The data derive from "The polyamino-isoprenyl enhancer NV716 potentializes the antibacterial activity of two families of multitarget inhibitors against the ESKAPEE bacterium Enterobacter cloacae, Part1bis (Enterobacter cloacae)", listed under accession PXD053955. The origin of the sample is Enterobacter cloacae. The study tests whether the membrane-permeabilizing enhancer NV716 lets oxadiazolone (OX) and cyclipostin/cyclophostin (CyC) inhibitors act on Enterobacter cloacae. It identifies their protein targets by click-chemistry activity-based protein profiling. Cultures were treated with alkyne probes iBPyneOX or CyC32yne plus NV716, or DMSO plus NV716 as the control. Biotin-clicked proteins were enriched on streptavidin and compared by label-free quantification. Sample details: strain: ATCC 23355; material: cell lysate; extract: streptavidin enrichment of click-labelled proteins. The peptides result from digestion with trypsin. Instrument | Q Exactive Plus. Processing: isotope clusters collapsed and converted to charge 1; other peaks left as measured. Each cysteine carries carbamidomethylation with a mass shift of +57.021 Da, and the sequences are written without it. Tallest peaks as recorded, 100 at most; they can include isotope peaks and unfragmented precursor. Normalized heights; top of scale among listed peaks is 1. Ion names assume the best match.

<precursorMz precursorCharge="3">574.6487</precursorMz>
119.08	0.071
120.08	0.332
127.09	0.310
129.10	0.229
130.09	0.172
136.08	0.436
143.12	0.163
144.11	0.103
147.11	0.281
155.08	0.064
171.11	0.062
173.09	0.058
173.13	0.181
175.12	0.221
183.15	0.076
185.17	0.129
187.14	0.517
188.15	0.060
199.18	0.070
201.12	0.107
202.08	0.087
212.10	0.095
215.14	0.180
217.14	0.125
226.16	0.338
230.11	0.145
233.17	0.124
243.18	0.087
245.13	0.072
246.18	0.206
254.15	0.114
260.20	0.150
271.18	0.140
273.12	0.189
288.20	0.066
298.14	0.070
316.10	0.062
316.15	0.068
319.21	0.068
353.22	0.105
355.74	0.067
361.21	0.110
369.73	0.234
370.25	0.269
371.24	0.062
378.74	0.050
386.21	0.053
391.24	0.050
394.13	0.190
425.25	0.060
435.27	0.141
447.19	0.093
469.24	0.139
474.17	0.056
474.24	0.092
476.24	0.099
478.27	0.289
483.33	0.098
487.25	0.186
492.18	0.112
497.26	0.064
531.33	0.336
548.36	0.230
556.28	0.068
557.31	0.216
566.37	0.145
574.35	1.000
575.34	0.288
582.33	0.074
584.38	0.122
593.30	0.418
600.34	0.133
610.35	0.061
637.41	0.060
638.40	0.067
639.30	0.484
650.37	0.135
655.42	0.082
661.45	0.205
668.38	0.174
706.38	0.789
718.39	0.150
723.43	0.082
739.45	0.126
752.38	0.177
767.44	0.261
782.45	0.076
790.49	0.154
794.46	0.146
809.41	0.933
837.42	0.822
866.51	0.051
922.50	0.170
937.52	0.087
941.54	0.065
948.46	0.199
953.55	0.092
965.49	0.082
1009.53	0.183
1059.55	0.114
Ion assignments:
m/z 147.11: y1
m/z 246.18: y2
m/z 361.21: y3
m/z 476.24: y4
m/z 639.30: y5
m/z 752.38: y6
m/z 809.41: y7
m/z 922.50: y8
m/z 1009.53: y9
m/z 215.14: b2
m/z 487.25: b5
m/z 600.34: b6
m/z 129.10: y1-H2O
m/z 130.09: y1-NH3
m/z 469.24: b5-H2O
m/z 582.33: b6-H2O
m/z 782.45: b8-H2O
m/z 187.14: a2
m/z 273.12: SNA internal
m/z 386.21: LSNA internal
m/z 394.13: YDD internal
m/z 136.08: immonium Y
m/z 188.15: a2 isotope
Top hit: TLSNALLSLGIYDDVK
Match probability: 99%
Mods: none | Precursor mass error: -0.3 ppm | Intensity explained: 30% | Cleavages seen: 12 of 15 | Measured neutral mass: 1720.924 Da